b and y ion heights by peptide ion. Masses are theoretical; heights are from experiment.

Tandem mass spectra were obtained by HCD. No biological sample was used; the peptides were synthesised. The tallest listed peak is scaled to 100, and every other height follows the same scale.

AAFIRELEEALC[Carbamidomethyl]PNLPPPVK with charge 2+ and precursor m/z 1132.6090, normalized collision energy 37
147.113	8	y1
246.181	4	y2
290.150	6	b3
343.234	28	y3
440.287	100	y4
537.340	86	y5
559.335	5	b5
565.796	6	b10(2+)
650.424	2	y6
688.378	2	b6
801.462	5	b7
861.519	3	y8
864.443	3	b15(2+)
930.504	13	b8
931.496	5	y16(2+)
1059.547	13	b9
1059.556	13	b19(2+)
1061.572	3	y18(2+)
1130.584	22	b10
1243.668	29	b11
1403.699	26	b12
1614.794	19	b14
1727.879	10	b15

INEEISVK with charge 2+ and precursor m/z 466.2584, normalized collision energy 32
147.113	16	y1
228.134	17	b2
246.181	11	y2
333.213	39	y3
357.177	2	b3
446.297	31	y4
486.219	7	b4
575.340	20	y5
704.383	51	y6
818.425	100	y7

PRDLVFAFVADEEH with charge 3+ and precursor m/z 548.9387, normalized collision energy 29
156.077	34	y1
241.640	1	b4(2+)
254.161	1	b2
285.119	12	y2
291.174	3	b5(2+)
300.617	1	y5(2+)
350.151	6	y6(2+)
364.708	8	b6(2+)
369.188	2	b3
400.227	18	b7(2+)
414.162	10	y3
423.685	4	y7(2+)
473.761	6	b8(2+)
482.272	8	b4
523.295	1	b9(2+)
529.189	28	y4
581.341	34	b5
600.226	100	y5
699.294	43	y6
728.409	31	b6
799.446	73	b7
846.363	21	y7
917.400	7	y8
946.515	46	b8
1045.583	1	b9
1064.468	2	y9

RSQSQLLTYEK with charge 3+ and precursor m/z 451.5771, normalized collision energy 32
147.113	39	y1
186.603	5	b3(2+)
230.119	5	b4(2+)
244.140	18	b2
270.637	2	y4(2+)
276.155	31	y2
294.148	5	b5(2+)
327.179	2	y5(2+)
350.690	3	b6(2+)
372.199	46	b3
407.233	2	b7(2+)
439.219	37	y3
459.231	37	b4
540.266	79	y4
587.290	100	b5
653.350	53	y5
700.374	36	b6
766.435	26	y6
813.458	3	b7

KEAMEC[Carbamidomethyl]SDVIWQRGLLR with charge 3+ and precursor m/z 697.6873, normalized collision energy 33
175.119	53	y1
258.145	11	b2
288.203	6	y2
329.182	8	b3
371.738	2	y6(2+)
401.287	1	y3
458.309	10	y4
460.222	4	b4
464.777	6	y7(2+)
521.319	4	y8(2+)
570.854	71	y9(2+)
589.265	3	b5
628.367	5	y10(2+)
671.883	14	y11(2+)
742.468	1	y6
751.898	38	y12(2+)
816.420	37	y13(2+)
836.328	1	b7
881.940	36	y14(2+)
902.429	2	b15(2+)
917.459	100	y15(2+)
928.548	2	y7
951.355	4	b8
958.971	1	b16(2+)
981.980	66	y16(2+)
1050.423	1	b9
1163.507	1	b10

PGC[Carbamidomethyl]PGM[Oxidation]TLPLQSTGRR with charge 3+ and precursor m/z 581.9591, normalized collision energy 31
155.081	11	b2
175.119	5	y1
315.112	41	b3
457.762	6	y8(2+)
514.304	4	y9(2+)
564.828	9	y10(2+)
638.346	4	y11(2+)
666.856	11	y12(2+)
715.383	100	y13(2+)
795.398	12	y14(2+)
823.909	34	y15(2+)
914.517	2	y8

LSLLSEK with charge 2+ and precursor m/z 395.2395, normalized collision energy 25
147.113	7	y1
201.123	31	b2
276.155	3	y2
295.181	7	y5(2+)
314.207	4	b3
363.187	21	y3
476.271	26	y4
589.356	70	y5
676.388	100	y6

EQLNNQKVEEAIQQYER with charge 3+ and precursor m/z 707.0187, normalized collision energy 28
175.119	12	y1
258.108	22	b2
304.162	9	y2
362.175	7	y5(2+)
371.193	5	b3
418.717	6	y6(2+)
467.225	23	y3
477.754	1	b8(2+)
485.235	2	b4
542.275	3	b9(2+)
595.283	42	y4
606.796	4	b10(2+)
642.315	7	b11(2+)
696.859	7	y11(2+)
698.857	2	b12(2+)
723.342	100	y5
727.337	3	b6
760.889	4	y12(2+)
817.910	13	y13(2+)
836.426	35	y6
874.932	28	y14(2+)
907.463	24	y7
931.474	44	y15(2+)
954.500	4	b8
1036.506	21	y8
1083.543	2	b9
1165.548	23	y9
1264.617	8	y10
1283.623	5	b11
1392.712	2	y11

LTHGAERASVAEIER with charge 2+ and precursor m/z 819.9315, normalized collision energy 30
175.119	100	y1
215.139	3	b2
304.162	6	y2
352.198	15	b3
409.219	5	b4
417.246	49	y3
480.257	7	b5
511.773	3	b10(2+)
515.786	20	y9(2+)
546.288	5	y4
547.291	9	b11(2+)
580.307	2	y10(2+)
609.299	12	b6
611.812	30	b12(2+)
615.826	5	y11(2+)
617.325	5	y5
644.336	13	y12(2+)
668.354	11	b13(2+)
712.866	24	y13(2+)
716.394	4	y6
732.876	13	b14(2+)
763.390	8	y14(2+)
765.400	11	b7
803.426	11	y7
836.437	4	b8
874.463	19	y8
1022.538	4	b10
1030.564	8	y9
1093.575	5	b11
1222.617	33	b12
1335.702	6	b13
1464.744	33	b14

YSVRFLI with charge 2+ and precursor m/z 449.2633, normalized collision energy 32
132.102	16	y1
245.186	3	y2
251.103	8	b2
253.640	2	b4(2+)
327.174	1	b5(2+)
383.716	1	b6(2+)
392.254	1	y3
506.272	17	b4
548.355	11	y4
647.424	45	y5
653.341	16	b5
734.456	100	y6
766.425	14	b6

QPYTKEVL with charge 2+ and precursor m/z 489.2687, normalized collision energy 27
132.102	100	y1
226.119	1	b2
231.170	30	y2
374.187	4	b6(2+)
376.713	8	y6(2+)
389.182	2	b3
423.721	19	b7(2+)
425.239	10	y7(2+)
488.308	26	y4
490.230	5	b4
589.356	33	y5
752.419	36	y6
846.436	6	b7
849.472	6	y7

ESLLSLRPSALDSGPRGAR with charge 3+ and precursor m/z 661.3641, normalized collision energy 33
175.119	6	y1
217.082	4	b2
278.669	1	y5(2+)
303.178	1	y3
307.180	1	y6(2+)
330.166	4	b3
350.696	100	y7(2+)
443.250	1	b4
500.270	3	y10(2+)
592.313	10	y12(2+)
700.385	2	y7
726.905	1	y14(2+)
762.407	12	b15(2+)
770.421	2	y15(2+)
799.467	2	b7
815.412	1	y8
826.963	1	y16(2+)
840.457	2	b16(2+)
904.487	3	b18(2+)
1282.700	19	b12

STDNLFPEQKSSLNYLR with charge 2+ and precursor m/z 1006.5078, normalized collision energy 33
175.119	8	y1
189.087	5	b2
288.203	3	y2
304.114	4	b3
418.157	19	b4
451.266	3	y3
531.241	27	b5
554.809	2	y9(2+)
565.309	4	y4
619.330	1	y10(2+)
667.857	25	y11(2+)
741.391	13	y12(2+)
765.425	7	y6
797.933	2	y13(2+)
852.457	21	y7
854.954	4	y14(2+)
912.468	2	y15(2+)
980.552	12	y8
1108.611	10	y9
1237.654	6	y10
1334.706	100	y11
1481.775	16	y12
1594.859	2	y13

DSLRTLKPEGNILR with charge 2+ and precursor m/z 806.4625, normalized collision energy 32
175.119	29	y1
288.203	2	y2
316.150	2	b3
401.287	1	y3
472.251	8	b4
572.352	19	y5
606.323	3	b11(2+)
662.865	3	b12(2+)
686.383	5	b6
719.407	3	b13(2+)
748.949	100	y13(2+)
798.447	66	y7
814.478	10	b7
926.542	7	y8
1039.626	5	y9
1040.573	10	b9
1140.674	8	y10
1437.806	3	b13